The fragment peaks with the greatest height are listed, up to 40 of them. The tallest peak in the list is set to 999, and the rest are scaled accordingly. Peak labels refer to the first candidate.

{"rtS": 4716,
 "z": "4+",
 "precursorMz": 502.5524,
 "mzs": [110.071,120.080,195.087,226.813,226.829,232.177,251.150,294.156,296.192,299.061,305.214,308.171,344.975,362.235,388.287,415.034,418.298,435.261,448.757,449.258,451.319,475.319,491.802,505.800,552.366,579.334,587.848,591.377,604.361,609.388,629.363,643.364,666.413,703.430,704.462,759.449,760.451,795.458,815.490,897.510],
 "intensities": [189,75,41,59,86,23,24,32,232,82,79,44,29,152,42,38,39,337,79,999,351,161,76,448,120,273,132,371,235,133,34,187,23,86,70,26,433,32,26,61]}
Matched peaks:
451.319 y1
552.366 y2
609.388 y3
362.235 b1
475.319 b2
604.361 b3
703.430 b4
760.451 b5
897.510 b6
449.258 b6++
505.800 b7++
579.334 b8++
643.364 b9++
591.377 y3-H2O
296.192 y3-H2O++
704.462 y4-H2O
195.087 internal GH
251.150 internal HI
294.156 internal VGH
308.171 internal GHI
110.071 imm. H
120.080 imm. F
305.214 whole tag
Rank 1: [TMTpro]-GIEVGHIFQLGTK[TMTpro]
Estimated confidence: almost certain
Formula: C80[13C]14H153N19[15N]4O24; Theoretical neutral mass: 2006.1810 Da; Matched intensity: 80%; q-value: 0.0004; Neutral mass: 2006.180 Da; Order taken from the database: none

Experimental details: The proteins had been digested by trypsin. MS used: Orbitrap Fusion Lumos.